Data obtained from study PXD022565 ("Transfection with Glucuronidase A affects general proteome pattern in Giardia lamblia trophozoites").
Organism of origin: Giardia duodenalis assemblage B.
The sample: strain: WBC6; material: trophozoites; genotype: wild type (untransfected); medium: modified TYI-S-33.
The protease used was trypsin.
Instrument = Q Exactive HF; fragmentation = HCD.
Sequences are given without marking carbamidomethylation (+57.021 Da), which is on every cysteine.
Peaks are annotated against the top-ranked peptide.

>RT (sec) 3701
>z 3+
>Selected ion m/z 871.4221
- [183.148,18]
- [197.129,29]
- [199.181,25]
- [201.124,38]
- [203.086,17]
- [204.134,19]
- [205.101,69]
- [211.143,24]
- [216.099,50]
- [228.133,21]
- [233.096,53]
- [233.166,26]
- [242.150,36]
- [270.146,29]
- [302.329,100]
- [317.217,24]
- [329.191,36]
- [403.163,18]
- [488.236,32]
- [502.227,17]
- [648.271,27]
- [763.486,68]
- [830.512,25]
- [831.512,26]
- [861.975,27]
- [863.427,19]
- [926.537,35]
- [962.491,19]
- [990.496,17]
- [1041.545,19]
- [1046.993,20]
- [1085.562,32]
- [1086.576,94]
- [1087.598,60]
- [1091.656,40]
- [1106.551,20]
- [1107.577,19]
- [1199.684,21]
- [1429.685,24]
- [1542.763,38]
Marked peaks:
y9	1086.576
a2	205.101
y7	763.486
b2	233.096
y8	926.537
y3	317.217
y10	1199.684
y17++	1046.993
y2	204.134
b4-H2O	403.163
b5-H2O	502.227
First choice: TMTSVYNCILDDICYPIHVIGK
Chance of being right: 0.90
Formula: C115H182N28O35S3 | Matched intensity: 33% | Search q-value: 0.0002